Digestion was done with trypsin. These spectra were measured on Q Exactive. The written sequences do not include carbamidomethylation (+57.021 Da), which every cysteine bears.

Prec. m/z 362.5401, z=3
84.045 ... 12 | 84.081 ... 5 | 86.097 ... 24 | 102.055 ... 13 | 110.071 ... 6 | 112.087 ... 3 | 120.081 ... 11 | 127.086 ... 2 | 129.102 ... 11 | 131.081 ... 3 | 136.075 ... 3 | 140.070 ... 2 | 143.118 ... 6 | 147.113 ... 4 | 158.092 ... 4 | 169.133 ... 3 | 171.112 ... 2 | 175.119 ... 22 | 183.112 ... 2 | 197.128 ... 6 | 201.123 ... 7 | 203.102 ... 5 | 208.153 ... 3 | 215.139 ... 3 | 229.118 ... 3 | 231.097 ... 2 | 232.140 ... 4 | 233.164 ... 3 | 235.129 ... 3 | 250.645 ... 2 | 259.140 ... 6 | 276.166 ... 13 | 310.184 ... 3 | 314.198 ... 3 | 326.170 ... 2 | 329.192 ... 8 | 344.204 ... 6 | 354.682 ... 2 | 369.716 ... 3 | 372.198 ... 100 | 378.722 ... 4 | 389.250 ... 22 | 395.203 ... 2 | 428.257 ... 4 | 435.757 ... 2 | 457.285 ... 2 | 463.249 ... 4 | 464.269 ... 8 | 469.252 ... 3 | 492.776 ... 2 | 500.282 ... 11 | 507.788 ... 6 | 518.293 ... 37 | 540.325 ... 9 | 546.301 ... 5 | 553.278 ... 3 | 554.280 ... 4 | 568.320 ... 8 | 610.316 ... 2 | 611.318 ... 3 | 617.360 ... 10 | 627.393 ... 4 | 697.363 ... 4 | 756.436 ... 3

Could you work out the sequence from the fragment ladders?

The precursor, m/z 362.5401 with charge state 3+, has neutral mass 1084.598 Da.

In the y series, reading runs from the C-terminus and begins at water plus a proton (19.018):
y1 175.119: +156.101 = R
y2 276.166: +101.047 = T
y3 389.250: +113.084 = L/I
y4 518.293: +129.043 = E
y5 617.360: +99.067 = V
From the last y ion up to MH+: 468.25 = residues left unassigned

b fragments, read from the N-terminus, starting with one proton (1.007):
b 372.198: +371.191 = residues left unassigned
b 469.252: +97.054 = P
b 568.320: +99.068 = V
b 697.363: +129.043 = E
Interval from the last b ion to the full peptide (MH+ less H2O): 370.23 = residues left unassigned

What the steps support is [371.191]PVELTR; they leave the rest open. Any L could be I.

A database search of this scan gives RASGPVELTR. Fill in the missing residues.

371.191 = RASG (calculated 371.192)
The peptide's calculated mass is 1084.599 Da.

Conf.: almost certain
Matched peaks: 175.119 is y1+, 276.166 is y2+, 389.250 is y3+, 518.293 is y4+, 617.360 is y5+, 158.092 is b3++, 372.198 is b4+, 469.252 is b5+, 235.129 is b5++, 568.320 is b6+, 697.363 is b7+, 259.140 is y2-NH3+, 500.282 is y4-H2O+, 250.645 is y4-H2O++, 344.204 is a4+, 540.325 is a6+, 169.133 is int(PV-CO), 197.128 is int(PV), 201.123 is int(VE-CO), 215.139 is int(LT), 229.118 is int(VE), 326.170 is int(PVE), 84.045 is Imm-E-H2O, 86.097 is Imm-L/I, 102.055 is Imm-E, 112.087 is Imm-R-NH3
Looks chimeric with: TEVEGLKPGR (3+, m/z 362.54): 231.097 is b2+, 232.140 is y2+, 329.192 is y3+, 457.285 is y4+, 627.393 is y6+, 756.436 is y7+